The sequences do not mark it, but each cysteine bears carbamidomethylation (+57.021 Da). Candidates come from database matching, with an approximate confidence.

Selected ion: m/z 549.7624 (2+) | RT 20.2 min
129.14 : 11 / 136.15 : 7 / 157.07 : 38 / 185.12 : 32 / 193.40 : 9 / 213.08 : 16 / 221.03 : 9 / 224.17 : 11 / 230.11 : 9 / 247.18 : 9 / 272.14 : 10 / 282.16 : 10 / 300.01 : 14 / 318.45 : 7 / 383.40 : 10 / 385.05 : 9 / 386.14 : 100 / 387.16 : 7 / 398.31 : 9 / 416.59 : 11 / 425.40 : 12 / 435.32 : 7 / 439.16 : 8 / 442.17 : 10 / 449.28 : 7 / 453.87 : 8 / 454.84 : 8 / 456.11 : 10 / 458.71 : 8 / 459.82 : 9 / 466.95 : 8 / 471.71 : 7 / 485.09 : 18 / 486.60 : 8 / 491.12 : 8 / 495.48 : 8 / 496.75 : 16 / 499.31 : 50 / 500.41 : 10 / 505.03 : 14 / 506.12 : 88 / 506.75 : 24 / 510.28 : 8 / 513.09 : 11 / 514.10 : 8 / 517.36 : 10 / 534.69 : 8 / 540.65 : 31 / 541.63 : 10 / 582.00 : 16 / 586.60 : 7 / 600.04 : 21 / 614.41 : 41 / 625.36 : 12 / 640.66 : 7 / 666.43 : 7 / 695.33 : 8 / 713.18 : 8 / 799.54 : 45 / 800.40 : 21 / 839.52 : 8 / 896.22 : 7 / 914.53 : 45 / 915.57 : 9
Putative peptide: SPDGQDLPNR
Reliability: very high
Other possibilities: nothing close
Modified residues: none
Calculated mass: 1097.5102 Da
Share of listed intensity explained: 59%
Annotated peaks: 386.14 -> y3, 506.12 -> y9^2, 499.31 -> y4, 799.54 -> y7, 914.53 -> y8, 614.41 -> y5, 157.07 -> a2, 185.12 -> b2, 540.65 -> p-H2O^2, 600.04 -> b6, 800.40 -> y7 isotope, 485.09 -> b5, 300.01 -> b3, 500.41 -> y4 isotope, 282.16 -> b3-H2O, 272.14 -> a3 or y2-NH3, 915.57 -> y8 isotope, 713.18 -> b7, 695.33 -> b7-H2O, 387.16 -> y3 isotope

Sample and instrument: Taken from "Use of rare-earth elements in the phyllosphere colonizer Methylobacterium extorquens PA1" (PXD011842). Organism of origin: Methylorubrum extorquens PA1. Conditions of this sample: strain: PA1; material: bacterial cells. Cleaved with trypsin. Acquisition: HCD on Orbitrap Fusion. Fragments were measured at unit resolution, so match them within 0.5 m/z.